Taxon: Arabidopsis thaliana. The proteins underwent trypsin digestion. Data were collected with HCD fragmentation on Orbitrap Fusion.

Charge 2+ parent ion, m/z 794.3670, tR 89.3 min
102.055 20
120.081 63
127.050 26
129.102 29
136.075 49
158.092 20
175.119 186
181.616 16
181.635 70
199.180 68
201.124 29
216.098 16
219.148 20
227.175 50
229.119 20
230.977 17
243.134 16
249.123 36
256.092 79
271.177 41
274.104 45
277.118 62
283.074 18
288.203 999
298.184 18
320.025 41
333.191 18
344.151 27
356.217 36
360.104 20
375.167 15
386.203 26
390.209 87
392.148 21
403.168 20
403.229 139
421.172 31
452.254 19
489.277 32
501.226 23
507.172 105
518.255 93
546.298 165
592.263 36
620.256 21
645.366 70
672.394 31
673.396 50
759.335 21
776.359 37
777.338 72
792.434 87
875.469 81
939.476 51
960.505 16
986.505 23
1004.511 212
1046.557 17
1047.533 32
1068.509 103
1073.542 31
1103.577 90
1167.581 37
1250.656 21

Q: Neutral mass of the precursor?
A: Neutral mass = 2 × (m/z − 1.00728) = 1586.719 Da.

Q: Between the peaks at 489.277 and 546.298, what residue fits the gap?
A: A difference of 57.021 is observed; it matches glycine (G), residue mass 57.021.

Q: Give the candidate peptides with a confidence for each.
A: {"GSEFVEM[Oxidation]FVGVGASR": "90%"}

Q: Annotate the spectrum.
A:
m/z 175.119: y1
m/z 333.191: y3
m/z 390.209: y4
m/z 489.277: y5
m/z 546.298: y6
m/z 645.366: y7
m/z 792.434: y8
m/z 939.476: y9
m/z 1068.509: y10
m/z 1167.581: y11
m/z 274.104: b3
m/z 421.172: b4
m/z 158.092: y1-17
m/z 875.469: y9-64
m/z 1004.511: y10-64
m/z 1103.577: y11-64
m/z 1250.656: y12-64
m/z 127.050: b2-18
m/z 256.092: b3-18
m/z 216.098: int GAS
m/z 102.055: imm E
m/z 120.081: imm F

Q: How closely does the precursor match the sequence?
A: The m/z calculates to 794.3772, so the error is -12.9 ppm.

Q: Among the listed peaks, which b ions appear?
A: b3 and b4.

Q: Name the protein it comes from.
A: ATP-dependent zinc metalloprotease FTSH 2, chloroplastic (FTSH2, O80860), residues 293 to 307; it is shared, with other genes numbering 5.